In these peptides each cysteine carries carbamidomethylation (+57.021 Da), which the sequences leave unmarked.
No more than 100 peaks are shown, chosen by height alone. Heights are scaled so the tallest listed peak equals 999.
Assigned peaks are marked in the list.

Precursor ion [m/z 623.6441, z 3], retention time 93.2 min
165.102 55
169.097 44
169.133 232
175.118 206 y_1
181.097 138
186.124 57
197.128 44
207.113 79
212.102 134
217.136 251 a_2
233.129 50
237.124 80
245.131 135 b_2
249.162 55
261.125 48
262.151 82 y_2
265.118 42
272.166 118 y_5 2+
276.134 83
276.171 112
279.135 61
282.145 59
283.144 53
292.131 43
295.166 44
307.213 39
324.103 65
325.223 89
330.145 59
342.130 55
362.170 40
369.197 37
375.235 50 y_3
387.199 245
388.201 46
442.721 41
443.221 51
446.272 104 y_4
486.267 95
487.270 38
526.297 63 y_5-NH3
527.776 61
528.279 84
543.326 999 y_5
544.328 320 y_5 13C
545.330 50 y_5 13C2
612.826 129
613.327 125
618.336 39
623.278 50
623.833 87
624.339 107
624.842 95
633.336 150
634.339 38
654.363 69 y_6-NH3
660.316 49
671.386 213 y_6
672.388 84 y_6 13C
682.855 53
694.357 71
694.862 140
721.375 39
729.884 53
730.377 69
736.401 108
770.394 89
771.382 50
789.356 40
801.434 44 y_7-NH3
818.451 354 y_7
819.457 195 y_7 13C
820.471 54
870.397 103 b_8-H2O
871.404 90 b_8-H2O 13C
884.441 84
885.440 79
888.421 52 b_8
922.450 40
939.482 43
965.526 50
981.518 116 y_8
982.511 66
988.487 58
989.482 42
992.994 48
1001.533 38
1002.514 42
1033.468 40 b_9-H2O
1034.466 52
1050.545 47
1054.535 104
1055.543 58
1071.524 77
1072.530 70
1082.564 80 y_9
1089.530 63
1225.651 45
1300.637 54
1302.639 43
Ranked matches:
1. LMVDAEQTYFQPAISR	secure, 99%
Mods: none
Formula: C83H129N21O26S
Calculated mass: 1867.9138 Da
Matched intensity: 41%
Backbone bonds with an ion: 10 of 15
Protein: Proline dehydrogenase 1, mitochondrial (PRODH, O43272)
Location: 377-392
Species: Homo sapiens
Neutral mass: 1867.910 Da

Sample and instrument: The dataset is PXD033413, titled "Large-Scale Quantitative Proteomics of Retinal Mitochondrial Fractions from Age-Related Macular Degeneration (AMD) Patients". The sample originates from Homo sapiens. Sample conditions: material: retinal pigment epithelium, organelle-enriched fraction; clinical group: early AMD (Minnesota Grading System stage 2). The protease used was trypsin. MS/MS acquired on Orbitrap Fusion Lumos.